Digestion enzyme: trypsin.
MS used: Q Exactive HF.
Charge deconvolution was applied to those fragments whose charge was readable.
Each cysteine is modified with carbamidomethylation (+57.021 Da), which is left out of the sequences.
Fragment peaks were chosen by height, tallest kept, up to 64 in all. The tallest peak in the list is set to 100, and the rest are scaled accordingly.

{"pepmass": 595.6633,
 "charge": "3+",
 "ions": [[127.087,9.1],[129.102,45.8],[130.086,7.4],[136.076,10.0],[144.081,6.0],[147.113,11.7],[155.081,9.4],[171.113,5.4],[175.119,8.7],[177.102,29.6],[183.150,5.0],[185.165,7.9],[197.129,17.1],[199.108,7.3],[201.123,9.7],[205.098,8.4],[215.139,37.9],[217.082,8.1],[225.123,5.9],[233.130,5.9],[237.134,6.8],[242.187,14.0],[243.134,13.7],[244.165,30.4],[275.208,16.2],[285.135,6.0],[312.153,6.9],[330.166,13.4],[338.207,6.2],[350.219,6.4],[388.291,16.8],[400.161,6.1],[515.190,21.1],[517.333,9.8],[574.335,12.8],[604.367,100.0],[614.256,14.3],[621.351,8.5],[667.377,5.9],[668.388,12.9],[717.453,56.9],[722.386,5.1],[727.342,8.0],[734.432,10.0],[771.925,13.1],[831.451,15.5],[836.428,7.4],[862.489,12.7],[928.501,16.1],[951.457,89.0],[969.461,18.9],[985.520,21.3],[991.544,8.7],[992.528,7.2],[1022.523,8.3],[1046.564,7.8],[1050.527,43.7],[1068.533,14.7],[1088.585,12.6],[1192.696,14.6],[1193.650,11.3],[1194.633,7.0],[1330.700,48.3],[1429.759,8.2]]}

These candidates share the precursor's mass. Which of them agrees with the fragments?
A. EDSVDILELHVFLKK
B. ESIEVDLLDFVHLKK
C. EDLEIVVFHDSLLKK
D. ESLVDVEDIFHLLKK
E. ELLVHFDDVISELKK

(E)
The counts of b and y ions that match are 3 for A, 5 for B, 3 for C, 5 for D and 14 for E.

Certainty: secure
Peak assignments:
y1-18 129.102
y1-17 130.086
y1 147.113
internal IS 201.123
a2 215.139
internal SE 217.082
b2-18 225.123
internal VH 237.134
internal LK 242.187
b2 243.134
y2 275.208
internal HF 285.135
internal ISE-18 312.153
internal ISE 330.166
b3-18 338.207
y6-18^2+ 350.219
y3 388.291
internal HFD 400.161
internal HFDD 515.190
y4 517.333
b5-18 574.335
y5 604.367
y6 717.453
y13^2+ 771.925
b7-18 836.428
b8-18 951.457
b8 969.461
y9 1046.564
b9-18 1050.527
b9 1068.533
y10 1193.650
y11 1330.700
y12 1429.759